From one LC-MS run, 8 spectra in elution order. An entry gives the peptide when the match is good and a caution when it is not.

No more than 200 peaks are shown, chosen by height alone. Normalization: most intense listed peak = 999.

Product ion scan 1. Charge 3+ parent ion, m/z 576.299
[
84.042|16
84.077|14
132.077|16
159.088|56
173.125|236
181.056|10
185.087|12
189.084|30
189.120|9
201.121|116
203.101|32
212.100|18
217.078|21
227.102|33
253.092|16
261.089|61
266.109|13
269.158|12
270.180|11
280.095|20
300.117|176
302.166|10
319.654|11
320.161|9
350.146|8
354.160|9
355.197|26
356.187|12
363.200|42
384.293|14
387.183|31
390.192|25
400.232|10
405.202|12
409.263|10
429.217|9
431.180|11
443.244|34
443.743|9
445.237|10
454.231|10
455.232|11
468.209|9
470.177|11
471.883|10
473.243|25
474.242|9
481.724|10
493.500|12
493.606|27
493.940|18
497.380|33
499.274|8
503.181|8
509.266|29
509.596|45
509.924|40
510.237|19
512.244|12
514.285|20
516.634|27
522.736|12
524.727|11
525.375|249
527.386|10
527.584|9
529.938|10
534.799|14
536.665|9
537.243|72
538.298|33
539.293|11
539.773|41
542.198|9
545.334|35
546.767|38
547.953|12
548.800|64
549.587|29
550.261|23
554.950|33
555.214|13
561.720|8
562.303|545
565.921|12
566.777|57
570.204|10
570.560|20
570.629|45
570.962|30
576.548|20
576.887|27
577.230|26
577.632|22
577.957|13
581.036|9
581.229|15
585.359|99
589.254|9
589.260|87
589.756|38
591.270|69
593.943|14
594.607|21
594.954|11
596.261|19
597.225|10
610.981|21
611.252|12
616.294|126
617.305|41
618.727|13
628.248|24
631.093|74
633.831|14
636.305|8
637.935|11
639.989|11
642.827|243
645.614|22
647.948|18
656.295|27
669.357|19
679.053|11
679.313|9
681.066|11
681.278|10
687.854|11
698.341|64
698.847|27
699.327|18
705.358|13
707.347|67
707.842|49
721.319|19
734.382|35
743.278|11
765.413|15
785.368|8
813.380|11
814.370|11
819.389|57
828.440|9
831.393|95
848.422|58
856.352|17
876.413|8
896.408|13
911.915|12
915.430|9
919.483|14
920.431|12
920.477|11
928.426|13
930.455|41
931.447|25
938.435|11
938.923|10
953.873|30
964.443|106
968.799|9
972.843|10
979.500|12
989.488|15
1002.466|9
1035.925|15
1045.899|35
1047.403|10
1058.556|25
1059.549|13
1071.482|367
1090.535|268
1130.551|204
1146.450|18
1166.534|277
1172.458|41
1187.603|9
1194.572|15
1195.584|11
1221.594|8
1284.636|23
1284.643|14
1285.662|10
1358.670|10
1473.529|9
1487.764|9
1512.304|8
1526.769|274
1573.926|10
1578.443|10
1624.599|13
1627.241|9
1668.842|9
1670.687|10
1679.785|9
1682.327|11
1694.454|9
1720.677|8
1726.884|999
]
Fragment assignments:
1726.88 → prec
1526.77 → y13
642.83 → y11 2+
173.13 → a2
616.29 → y5
201.12 → b2
831.39 → y7
707.35 → y12 2+
698.34 → y12-H2O 2+
707.84 → y12 2+ 13C
509.60 → y13 3+
570.63 → prec-NH3 3+
930.46 → y8
443.24 → b4
570.96 → prec-NH3 3+ 13C
698.85 → y12-H2O 2+ 13C
355.20 → int. PEK
1058.56 → y9
390.19 → y3
669.36 → b6
699.33 → y6-H2O
1284.64 → y11
633.83 → y11-H2O 2+
814.37 → y7-NH3
813.38 → y7-H2O
1187.60 → y10
Candidate: SLLEPEKVNTPENEK
Match confidence: 99%

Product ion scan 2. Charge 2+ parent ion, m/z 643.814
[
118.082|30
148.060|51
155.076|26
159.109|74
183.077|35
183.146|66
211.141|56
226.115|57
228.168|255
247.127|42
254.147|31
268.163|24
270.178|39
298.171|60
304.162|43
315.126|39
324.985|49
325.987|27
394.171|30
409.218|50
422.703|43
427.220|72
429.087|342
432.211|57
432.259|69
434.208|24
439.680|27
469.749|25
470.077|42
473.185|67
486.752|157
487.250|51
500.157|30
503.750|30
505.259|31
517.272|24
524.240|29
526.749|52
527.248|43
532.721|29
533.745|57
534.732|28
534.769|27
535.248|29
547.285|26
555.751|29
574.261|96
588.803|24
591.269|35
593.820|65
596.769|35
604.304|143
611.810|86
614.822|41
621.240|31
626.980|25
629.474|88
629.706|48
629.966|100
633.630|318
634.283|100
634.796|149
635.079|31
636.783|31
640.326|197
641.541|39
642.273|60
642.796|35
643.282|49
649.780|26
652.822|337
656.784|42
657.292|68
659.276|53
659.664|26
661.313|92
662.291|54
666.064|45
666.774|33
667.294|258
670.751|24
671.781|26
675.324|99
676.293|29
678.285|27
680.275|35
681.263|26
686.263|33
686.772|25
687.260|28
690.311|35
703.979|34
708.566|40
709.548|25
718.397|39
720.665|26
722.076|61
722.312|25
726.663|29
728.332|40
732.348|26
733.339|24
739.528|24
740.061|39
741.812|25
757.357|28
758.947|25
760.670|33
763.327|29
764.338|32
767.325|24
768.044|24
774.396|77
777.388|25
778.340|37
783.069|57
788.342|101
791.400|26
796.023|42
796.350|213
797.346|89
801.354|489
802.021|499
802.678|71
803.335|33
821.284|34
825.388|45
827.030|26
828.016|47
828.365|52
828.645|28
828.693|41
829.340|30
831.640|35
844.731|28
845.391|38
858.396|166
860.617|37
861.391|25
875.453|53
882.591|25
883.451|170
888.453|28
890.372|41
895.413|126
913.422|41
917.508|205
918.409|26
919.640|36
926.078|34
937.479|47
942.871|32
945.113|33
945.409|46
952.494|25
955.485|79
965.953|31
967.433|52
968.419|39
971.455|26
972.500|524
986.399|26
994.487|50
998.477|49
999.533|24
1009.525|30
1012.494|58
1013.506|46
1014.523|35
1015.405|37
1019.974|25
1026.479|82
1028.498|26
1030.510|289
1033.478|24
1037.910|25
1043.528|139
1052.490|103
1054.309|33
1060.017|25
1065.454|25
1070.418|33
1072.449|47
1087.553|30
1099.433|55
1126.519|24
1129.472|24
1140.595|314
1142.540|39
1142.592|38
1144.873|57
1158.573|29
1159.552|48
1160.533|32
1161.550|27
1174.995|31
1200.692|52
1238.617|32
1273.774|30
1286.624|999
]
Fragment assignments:
1286.62 → prec
972.50 → y8
486.75 → y8 2+
634.80 → prec-H2O 2+
675.32 → y5
955.49 → y8-NH3
774.40 → y6
875.45 → y7
487.25 → y8 2+ 13C
304.16 → y2
315.13 → b3
183.08 → b2-H2O
394.17 → b4-H2O
757.36 → y6-NH3
534.77 → y9-H2O 2+
Candidate: EANPTVEELER
Match confidence: 90%

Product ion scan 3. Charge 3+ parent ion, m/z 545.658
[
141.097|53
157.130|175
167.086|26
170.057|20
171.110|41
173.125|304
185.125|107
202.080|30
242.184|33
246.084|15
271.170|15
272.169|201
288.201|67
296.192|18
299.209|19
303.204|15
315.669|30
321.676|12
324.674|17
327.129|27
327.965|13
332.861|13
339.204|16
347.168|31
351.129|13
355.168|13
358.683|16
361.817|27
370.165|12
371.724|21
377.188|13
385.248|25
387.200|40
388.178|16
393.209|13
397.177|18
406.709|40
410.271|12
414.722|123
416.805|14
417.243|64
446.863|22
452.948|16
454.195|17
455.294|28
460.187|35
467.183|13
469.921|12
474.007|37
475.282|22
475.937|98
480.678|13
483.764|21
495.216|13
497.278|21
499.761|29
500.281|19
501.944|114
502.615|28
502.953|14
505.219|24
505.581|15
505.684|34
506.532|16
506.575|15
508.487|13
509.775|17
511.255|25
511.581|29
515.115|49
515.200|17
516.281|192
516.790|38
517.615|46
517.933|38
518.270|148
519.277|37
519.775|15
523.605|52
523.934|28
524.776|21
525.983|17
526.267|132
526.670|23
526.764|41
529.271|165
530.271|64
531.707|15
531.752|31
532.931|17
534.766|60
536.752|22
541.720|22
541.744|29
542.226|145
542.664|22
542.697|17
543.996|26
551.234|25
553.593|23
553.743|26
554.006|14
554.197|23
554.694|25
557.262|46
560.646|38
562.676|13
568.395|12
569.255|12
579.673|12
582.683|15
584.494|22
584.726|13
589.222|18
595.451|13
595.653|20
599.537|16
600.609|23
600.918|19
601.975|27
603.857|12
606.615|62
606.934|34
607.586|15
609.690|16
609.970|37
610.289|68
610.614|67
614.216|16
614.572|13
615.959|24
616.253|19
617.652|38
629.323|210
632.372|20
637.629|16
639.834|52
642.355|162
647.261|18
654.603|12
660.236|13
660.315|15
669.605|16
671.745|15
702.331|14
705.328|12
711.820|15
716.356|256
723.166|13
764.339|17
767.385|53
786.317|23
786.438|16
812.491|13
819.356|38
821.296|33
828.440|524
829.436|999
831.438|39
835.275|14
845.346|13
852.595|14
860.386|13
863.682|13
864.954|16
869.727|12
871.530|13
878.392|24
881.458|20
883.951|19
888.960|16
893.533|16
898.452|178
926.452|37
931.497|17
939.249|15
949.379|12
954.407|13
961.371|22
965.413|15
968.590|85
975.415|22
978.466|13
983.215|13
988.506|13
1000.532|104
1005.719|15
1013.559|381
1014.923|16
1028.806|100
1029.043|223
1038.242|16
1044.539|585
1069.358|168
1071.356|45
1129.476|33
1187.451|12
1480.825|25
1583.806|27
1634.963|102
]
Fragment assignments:
1634.96 → prec
455.29 → b5
475.28 → y5
371.72 → y8 2+
497.28 → y11-NH3 2+
339.20 → b4-NH3
893.53 → b10
303.20 → y3
Candidate: KGAVVIGPNGPGITAVGK
Match confidence: 60%

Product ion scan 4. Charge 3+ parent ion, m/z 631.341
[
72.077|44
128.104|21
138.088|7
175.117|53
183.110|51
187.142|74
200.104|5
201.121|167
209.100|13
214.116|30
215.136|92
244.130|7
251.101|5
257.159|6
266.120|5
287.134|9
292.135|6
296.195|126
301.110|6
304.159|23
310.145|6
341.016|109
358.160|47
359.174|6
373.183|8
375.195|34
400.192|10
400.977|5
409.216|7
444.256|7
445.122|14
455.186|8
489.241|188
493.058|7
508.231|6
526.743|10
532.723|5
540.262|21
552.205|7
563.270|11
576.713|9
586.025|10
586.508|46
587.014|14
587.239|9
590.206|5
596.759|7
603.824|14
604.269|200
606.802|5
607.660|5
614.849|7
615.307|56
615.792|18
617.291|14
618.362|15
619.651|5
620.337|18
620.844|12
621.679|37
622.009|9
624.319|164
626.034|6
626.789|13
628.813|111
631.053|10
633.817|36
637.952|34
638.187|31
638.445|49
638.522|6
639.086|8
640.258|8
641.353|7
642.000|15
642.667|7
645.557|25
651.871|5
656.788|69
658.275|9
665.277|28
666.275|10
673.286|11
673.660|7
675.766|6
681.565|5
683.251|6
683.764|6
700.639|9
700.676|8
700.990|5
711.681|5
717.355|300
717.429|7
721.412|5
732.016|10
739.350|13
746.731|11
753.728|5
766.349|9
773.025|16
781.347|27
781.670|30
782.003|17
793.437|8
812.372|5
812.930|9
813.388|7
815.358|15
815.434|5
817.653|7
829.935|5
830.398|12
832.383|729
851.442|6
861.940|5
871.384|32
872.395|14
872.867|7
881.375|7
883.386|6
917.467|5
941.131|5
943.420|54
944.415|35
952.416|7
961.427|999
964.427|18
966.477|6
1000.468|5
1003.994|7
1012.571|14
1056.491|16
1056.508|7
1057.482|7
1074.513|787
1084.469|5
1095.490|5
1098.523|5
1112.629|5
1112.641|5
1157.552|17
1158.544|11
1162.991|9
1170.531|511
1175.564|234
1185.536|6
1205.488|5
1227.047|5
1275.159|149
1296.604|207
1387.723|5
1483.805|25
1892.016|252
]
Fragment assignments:
1892.02 → prec
175.12 → y1
1483.81 → y14
620.34 → y12 2+
618.36 → y6
1012.57 → y10
209.10 → b2
620.84 → y12 2+ 13C
717.43 → y7
409.22 → b4
292.14 → b3-H2O
257.16 → y2-NH3
310.15 → b3
607.66 → y17 3+
Candidate: AHTVPFQVTGHVGSVTVR
Match confidence: 90%

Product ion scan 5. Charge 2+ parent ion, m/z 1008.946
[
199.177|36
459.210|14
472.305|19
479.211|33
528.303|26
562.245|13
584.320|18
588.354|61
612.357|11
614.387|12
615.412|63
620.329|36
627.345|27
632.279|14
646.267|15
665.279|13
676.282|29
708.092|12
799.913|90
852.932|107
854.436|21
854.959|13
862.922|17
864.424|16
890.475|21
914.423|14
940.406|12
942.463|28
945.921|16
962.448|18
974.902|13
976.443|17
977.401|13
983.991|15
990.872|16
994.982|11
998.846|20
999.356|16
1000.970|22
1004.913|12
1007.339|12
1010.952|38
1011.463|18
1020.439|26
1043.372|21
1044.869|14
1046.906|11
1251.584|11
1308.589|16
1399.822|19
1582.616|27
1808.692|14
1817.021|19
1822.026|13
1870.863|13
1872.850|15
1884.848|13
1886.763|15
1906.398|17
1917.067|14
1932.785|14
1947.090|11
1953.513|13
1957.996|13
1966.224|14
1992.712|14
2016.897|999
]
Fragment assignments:
2016.90 → prec
962.45 → b9
1308.59 → y12
1886.76 → y17-NH3
459.21 → b4
562.25 → y5
1251.58 → y11
Candidate: ITDESYGPVC[Carbamidomethyl]YAVNDGEK
Match confidence: 90%

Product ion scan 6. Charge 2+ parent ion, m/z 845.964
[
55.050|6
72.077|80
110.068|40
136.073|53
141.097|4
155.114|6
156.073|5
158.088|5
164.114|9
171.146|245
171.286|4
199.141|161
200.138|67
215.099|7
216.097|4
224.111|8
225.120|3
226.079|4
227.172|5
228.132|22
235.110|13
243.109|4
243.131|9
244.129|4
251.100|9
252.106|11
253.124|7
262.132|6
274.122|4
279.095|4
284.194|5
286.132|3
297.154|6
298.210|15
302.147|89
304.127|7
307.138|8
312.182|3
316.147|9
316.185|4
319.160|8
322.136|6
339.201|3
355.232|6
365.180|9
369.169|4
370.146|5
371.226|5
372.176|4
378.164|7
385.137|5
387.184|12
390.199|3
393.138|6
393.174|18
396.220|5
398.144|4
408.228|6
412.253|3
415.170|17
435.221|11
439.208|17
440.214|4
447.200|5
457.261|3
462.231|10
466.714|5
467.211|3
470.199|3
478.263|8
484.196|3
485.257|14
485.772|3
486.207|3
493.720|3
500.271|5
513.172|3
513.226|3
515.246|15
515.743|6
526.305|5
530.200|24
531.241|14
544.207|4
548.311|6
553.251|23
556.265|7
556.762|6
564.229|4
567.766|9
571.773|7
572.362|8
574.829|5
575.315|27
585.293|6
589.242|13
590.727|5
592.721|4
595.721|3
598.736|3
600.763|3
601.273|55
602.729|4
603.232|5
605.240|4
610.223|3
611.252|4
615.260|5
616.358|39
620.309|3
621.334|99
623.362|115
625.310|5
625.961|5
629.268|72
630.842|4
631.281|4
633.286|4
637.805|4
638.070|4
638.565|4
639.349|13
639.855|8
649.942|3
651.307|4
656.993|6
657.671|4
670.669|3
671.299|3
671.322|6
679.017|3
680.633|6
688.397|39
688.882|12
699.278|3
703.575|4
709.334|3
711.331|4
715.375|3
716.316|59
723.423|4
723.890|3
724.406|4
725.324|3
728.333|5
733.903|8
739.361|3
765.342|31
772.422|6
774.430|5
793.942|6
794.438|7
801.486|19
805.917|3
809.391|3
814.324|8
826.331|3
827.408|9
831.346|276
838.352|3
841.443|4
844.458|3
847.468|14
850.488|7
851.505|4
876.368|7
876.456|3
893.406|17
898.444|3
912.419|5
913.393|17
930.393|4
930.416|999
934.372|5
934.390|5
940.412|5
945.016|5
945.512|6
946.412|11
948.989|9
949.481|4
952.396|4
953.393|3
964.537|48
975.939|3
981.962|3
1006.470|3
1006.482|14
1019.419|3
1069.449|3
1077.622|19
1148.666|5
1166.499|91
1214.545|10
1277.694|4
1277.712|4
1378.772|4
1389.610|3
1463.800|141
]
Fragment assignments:
1463.80 → y13
623.36 → y5
200.14 → a2
964.54 → y8
228.13 → b2
1077.62 → y9
639.35 → y11 2+
688.88 → y12 2+
639.86 → y11 2+ 13C
850.49 → y7
297.15 → b3-H2O
408.23 → y3-NH3
574.83 → y10 2+
526.31 → y4
396.22 → b4-H2O
1148.67 → y10
841.44 → b8
1277.69 → y11
630.84 → y11-NH3 2+
723.89 → y13-NH3 2+
Candidate: NISVEAINQVPTHLR
Match confidence: 90%

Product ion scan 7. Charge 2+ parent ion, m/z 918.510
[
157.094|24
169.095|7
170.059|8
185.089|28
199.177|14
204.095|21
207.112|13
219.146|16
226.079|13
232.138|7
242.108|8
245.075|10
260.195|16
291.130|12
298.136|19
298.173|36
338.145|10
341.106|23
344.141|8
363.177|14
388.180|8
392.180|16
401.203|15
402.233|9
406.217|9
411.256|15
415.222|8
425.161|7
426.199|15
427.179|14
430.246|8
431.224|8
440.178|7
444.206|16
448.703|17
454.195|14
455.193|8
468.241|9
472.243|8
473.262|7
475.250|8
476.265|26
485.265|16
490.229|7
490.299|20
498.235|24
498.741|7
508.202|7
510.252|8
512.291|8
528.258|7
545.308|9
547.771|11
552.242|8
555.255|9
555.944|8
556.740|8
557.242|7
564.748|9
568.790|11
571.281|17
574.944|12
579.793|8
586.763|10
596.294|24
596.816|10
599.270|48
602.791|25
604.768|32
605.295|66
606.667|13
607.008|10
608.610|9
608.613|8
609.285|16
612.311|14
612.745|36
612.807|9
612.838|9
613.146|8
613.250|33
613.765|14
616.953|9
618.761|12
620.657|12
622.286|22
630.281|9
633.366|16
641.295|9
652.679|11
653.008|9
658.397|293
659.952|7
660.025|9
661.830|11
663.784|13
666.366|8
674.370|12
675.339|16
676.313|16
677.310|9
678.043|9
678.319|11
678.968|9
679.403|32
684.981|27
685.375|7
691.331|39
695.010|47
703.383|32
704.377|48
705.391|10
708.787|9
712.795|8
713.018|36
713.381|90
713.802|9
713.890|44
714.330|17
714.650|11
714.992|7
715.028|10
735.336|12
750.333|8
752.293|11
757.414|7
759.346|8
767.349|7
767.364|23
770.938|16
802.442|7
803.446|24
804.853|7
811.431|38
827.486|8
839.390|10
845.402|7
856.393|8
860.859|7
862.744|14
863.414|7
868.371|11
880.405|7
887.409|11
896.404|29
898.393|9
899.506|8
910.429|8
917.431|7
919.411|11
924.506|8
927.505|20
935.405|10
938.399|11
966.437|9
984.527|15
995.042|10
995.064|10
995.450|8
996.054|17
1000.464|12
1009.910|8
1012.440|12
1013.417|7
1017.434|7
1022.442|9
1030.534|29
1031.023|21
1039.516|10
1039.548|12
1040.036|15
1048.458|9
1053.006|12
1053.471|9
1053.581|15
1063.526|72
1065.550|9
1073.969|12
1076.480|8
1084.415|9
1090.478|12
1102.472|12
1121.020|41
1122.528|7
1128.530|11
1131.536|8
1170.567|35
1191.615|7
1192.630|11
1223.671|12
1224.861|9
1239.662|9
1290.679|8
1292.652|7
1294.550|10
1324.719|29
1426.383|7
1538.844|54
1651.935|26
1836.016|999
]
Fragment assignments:
1836.02 → prec
713.38 → y13 2+
1538.84 → y14
704.38 → y13-H2O 2+
811.43 → y7
298.17 → b3
1324.72 → y12
185.09 → b2
1651.94 → y15
157.09 → a2
260.20 → y2
411.26 → b4
674.37 → y6
1223.67 → y11
924.51 → y8
Candidate: SPLLTTGLEIHEGDLIK
Match confidence: 90%

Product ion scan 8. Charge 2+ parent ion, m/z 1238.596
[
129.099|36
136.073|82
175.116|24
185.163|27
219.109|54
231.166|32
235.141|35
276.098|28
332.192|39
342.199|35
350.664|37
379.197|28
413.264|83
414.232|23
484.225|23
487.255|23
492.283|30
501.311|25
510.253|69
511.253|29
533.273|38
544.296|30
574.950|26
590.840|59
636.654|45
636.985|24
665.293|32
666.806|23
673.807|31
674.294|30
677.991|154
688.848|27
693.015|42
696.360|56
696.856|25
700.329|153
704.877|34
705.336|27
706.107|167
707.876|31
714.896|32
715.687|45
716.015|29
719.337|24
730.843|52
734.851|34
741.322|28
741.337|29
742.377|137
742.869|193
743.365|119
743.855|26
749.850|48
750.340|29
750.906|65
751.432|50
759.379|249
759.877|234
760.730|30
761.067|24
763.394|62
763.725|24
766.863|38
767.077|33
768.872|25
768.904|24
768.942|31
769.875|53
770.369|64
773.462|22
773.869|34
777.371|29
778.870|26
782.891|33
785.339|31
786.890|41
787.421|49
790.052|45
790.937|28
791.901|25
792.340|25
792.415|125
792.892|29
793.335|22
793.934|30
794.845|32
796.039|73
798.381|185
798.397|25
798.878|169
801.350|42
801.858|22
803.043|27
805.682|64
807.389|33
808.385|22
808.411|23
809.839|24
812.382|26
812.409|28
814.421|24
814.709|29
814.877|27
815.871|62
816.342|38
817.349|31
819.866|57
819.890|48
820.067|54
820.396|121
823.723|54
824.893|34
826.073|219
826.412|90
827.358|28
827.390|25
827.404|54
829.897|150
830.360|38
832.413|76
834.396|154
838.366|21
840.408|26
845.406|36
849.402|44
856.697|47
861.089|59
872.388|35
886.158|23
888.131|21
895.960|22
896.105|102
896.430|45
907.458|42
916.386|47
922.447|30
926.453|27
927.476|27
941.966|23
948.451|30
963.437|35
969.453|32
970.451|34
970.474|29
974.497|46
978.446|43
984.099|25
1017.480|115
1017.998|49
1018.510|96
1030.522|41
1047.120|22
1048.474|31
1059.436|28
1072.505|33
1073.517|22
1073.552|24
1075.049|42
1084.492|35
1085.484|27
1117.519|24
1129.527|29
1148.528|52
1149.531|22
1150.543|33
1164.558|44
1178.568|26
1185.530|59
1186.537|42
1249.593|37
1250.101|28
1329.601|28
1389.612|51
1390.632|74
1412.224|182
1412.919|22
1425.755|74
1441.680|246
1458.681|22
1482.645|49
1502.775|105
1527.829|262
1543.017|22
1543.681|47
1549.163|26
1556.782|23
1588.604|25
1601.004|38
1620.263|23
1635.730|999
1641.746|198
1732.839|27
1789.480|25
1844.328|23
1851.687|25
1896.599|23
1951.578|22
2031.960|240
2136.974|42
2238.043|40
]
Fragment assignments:
1185.53 → y10
1389.61 → y12
974.50 → b9
849.40 → y15-H2O 2+
1186.54 → y10 13C
235.14 → a2
1084.49 → y9
970.45 → y8 13C
969.45 → y8
705.34 → y6
666.81 → y11 2+
Candidate: YVVIDNGNVIGFTDTYQEATEK
Match confidence: 60%

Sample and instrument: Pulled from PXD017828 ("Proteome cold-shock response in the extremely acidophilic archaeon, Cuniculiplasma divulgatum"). The sample under study is from Cuniculiplasma divulgatum. Conditions of this sample: strain: S5 (JCM 30642T); material: cells; medium: modified DSMZ medium 88. Peptides were generated by digestion with trypsin.